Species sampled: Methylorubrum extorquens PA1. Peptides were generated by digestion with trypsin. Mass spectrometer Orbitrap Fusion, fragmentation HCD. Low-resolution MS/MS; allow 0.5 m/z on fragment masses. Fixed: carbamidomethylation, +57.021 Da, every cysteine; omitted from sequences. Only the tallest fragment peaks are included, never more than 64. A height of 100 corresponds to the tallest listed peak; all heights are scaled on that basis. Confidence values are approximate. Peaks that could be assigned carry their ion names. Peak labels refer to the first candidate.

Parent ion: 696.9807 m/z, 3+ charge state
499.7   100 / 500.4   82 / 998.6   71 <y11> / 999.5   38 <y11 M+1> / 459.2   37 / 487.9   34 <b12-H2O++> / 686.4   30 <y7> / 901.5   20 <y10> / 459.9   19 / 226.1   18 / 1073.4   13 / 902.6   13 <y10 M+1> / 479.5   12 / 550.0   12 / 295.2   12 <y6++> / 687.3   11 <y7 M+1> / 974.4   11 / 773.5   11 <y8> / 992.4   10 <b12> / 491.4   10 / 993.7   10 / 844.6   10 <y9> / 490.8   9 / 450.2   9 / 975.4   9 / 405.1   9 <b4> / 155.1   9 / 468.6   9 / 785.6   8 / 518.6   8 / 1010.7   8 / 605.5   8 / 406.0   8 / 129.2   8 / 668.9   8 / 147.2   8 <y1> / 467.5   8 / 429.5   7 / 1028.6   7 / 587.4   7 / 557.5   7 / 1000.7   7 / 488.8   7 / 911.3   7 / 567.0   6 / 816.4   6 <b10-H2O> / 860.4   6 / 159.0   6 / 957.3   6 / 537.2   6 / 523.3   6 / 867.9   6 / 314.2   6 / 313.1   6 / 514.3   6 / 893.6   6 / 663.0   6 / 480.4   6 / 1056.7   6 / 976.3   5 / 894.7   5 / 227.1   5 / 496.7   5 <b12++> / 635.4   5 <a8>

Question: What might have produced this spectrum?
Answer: AGEM(ox)GGGSGNTGVPGASPAAEGNK (secure)